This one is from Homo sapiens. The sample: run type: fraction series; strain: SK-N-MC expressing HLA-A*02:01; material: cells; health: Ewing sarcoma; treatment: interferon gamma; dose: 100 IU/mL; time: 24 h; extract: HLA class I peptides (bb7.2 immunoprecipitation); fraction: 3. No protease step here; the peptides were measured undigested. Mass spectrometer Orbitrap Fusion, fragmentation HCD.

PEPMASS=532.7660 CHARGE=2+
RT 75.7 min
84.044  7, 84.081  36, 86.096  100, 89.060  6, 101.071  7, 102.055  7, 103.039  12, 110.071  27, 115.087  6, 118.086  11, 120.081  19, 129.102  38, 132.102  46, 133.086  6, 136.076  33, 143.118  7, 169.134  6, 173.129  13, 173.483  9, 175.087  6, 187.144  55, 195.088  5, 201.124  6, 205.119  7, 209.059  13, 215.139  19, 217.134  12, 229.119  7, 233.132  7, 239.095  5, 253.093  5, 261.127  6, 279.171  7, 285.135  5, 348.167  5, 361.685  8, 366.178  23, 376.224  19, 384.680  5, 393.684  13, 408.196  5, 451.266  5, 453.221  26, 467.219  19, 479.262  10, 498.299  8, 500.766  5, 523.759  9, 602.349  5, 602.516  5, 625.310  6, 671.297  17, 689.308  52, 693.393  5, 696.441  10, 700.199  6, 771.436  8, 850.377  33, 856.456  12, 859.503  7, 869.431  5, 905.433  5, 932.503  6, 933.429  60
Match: M[+15.9949]LFHGSPFI
Conf.: 0.99
Modified residues: oxidation on M1
Formula: C51H73N11O12S
Calculated monoisotopic mass: 1063.5161 Da
Precursor mass error: +1.3 ppm
Backbone bonds with an ion: 5 of 8
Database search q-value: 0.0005
Order not fixed by the main ion series: M1-L2, H4-S6
Peaks accounted for: 86.096 (immonium L/I), 110.071 (immonium H), 120.081 (immonium F), 132.102 (y1), 195.088 (internal HG), 233.132 (a2), 261.127 (b2), 279.171 (y2), 285.135 (internal FH), 376.224 (y3), 384.680 (b7-H2O++), 393.684 (b7++), 408.196 (b3), 467.219 (b8++), 500.766 (prec-CH4SO++), 523.759 (prec-H2O++), 625.310 (b6-CH4SO), 671.297 (b6-H2O), 689.308 (b6), 869.431 (b8-CH4SO), 905.433 (a8), 933.429 (b8)